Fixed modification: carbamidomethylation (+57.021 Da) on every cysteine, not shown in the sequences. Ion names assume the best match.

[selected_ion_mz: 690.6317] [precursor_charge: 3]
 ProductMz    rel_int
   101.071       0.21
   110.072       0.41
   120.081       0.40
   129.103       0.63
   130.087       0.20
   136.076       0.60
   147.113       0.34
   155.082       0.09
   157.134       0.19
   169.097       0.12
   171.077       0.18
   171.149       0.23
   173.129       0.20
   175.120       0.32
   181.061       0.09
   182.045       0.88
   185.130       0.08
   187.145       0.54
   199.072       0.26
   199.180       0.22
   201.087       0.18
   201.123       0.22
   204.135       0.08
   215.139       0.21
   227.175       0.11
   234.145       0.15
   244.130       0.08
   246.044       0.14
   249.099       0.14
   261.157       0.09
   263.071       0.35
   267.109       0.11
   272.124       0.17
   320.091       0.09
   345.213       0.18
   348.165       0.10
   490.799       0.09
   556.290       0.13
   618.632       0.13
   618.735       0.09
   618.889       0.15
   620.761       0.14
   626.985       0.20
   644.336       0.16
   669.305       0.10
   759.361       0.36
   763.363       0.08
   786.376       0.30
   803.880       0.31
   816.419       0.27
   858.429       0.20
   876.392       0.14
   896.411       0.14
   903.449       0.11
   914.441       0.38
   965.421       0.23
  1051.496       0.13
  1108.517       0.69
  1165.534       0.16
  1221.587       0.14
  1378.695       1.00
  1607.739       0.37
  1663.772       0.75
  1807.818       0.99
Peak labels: 101.071 is imm Q; 110.072 is imm H; 120.081 is imm F; 175.120 is y(1); 199.072 is b(2)-CH4SO; 263.071 is b(2); 320.091 is b(3); 556.290 is y(4); 669.305 is precursor-CH4SO³⁺; 786.376 is y(6); 803.880 is y(13)²⁺; 914.441 is y(7); 1051.496 is y(8); 1108.517 is y(9); 1221.587 is y(10); 1663.772 is y(14); 1807.818 is y(16)
Proposed sequence: DM(+15.99)GSGPCQIGHQTEFSFR
Estimated confidence: 0.99
Next best: none in contention
Modified residues: oxidation on M2
Molecular formula: C86H128N26O30S2
Calculated monoisotopic mass: 2068.8731 Da
Precursor mass error: +0.1 ppm
Intensity explained: 36%
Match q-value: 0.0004
Residues whose order the peaks leave open: D1-M2, P6-Q8, T13-E14, F15-F17

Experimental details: The sample originates from Trypanosoma brucei. Recorded for this sample: material: cells; time: bloodstream form. The proteins underwent trypsin digestion. Data acquired on Q Exactive. The software merged each recognised isotope cluster into one peak at charge 1.